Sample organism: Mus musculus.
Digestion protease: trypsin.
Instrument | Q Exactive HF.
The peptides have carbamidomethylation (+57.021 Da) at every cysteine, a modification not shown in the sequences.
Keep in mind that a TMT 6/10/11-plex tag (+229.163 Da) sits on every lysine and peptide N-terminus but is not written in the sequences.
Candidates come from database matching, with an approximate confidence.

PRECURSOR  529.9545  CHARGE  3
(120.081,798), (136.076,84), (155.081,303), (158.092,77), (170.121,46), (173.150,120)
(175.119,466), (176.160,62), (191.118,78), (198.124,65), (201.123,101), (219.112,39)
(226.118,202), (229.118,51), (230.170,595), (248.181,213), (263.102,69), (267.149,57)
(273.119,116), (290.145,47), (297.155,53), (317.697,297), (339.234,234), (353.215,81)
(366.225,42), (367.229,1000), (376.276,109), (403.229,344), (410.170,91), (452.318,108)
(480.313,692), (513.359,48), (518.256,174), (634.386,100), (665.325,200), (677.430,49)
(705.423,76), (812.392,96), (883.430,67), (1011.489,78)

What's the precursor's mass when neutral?
1586.842 Da. Working: subtract the proton mass 1.00728 from the m/z, then multiply by 3.

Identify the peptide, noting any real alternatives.
HIPGAAFFDIDR, confident, 99%

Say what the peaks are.
| m/z | ion |
|---|---|
| 367.23 | b1 |
| 120.08 | immonium F |
| 480.31 | b2 |
| 230.17 | whole tag |
| 175.12 | y1 |
| 403.23 | y3 |
| 155.08 | PG internal |
| 317.70 | b4^2 |
| 339.23 | a1 |
| 226.12 | PGA internal |
| 665.33 | y5 |
| 518.26 | y4 |
| 273.12 | y2-17 |
| 452.32 | a2 |
| 201.12 | DI-28 internal |
| 634.39 | b4 |
| 812.39 | y6 |
| 410.17 | FFD internal |
| 353.22 | b5^2 |
| 1011.49 | y9 |
| 191.12 | AF-28 internal |
| 158.09 | y1-17 |
| 705.42 | b5 |
| 263.10 | FD internal |
| 883.43 | y7 |
| 297.16 | PGAA internal |
| 229.12 | DI internal |
| 677.43 | a5 |
| 290.15 | y2 |
| 219.11 | AF internal |

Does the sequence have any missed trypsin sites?
Zero.